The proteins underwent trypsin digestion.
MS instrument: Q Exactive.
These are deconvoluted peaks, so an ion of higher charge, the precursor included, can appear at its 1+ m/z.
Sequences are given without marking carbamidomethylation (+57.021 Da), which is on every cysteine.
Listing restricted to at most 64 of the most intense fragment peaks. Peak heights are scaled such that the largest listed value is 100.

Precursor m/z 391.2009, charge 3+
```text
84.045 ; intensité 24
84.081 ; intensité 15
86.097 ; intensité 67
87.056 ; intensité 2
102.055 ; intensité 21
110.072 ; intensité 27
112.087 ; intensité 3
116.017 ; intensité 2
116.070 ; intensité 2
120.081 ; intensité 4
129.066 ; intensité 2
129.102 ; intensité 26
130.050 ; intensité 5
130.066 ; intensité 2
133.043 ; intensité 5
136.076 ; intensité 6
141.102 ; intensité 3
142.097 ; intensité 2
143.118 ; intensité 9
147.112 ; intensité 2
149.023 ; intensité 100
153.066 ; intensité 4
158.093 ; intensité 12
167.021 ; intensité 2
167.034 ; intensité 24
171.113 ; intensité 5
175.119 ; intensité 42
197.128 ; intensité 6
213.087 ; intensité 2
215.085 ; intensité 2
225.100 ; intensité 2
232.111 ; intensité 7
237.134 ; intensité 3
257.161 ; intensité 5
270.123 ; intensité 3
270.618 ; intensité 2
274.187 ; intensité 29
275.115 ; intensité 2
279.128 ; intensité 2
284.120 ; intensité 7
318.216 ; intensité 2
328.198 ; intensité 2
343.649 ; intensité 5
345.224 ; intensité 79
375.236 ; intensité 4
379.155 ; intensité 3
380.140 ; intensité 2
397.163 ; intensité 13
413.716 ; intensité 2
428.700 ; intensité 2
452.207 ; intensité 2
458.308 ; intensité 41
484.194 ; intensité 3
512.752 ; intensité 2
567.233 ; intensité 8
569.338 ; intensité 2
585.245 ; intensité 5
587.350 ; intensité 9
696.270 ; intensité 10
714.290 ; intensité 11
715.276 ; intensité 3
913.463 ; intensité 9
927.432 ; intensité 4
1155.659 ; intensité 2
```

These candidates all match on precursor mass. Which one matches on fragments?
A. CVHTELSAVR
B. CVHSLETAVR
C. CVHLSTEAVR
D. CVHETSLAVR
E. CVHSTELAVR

The answer is E.

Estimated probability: 99%
Labelled peaks: 345.224 -> y3; 86.097 -> L/I immonium; 175.119 -> y1; 458.308 -> y4; 274.187 -> y2; 110.072 -> H immonium; 84.045 -> E-H2O immonium; 102.055 -> E immonium; 397.163 -> b3; 158.093 -> y1-NH3; 714.290 -> b6; 696.270 -> b6-H2O; 587.350 -> y5; 143.118 -> internal-AV-CO; 567.233 -> b5-H2O; 284.120 -> b5-H2O++; 232.111 -> a2; 133.043 -> a1; 171.113 -> internal-AV; 585.245 -> b5; 257.161 -> y2-NH3; 237.134 -> internal-VH; 379.155 -> b3-H2O; 484.194 -> b4; 112.087 -> R-NH3 immonium; 225.100 -> internal-HS; 569.338 -> y5-H2O; 328.198 -> y3-NH3